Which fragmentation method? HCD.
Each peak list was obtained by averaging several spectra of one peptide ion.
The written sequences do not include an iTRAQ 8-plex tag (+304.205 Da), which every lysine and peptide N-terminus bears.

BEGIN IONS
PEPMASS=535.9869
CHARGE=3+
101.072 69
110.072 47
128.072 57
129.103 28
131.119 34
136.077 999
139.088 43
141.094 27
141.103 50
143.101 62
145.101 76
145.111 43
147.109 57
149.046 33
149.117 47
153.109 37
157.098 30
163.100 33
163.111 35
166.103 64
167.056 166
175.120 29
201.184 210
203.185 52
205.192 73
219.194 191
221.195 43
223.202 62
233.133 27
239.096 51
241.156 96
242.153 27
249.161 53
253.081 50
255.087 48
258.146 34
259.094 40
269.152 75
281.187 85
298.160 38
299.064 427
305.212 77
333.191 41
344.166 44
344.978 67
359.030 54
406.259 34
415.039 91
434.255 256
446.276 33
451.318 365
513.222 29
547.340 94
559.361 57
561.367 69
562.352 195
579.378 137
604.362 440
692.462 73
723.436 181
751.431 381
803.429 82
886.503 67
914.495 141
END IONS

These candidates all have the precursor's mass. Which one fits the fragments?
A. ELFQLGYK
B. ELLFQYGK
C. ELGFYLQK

It's C: ELGFYLQK.

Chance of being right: 0.99
Marked peaks: {"101.072": "imm. Q", "136.077": "imm. Y", "242.153": "internal LQ", "305.212": "cleaved tag", "406.259": "a(1)", "434.255": "b(1)", "451.318": "y(1)", "547.340": "b(2)", "561.367": "y(2)-H2O", "562.352": "y(2)-NH3", "579.378": "y(2)", "604.362": "b(3)", "692.462": "y(3)", "723.436": "a(4)", "751.431": "b(4)", "886.503": "a(5)", "914.495": "b(5)"}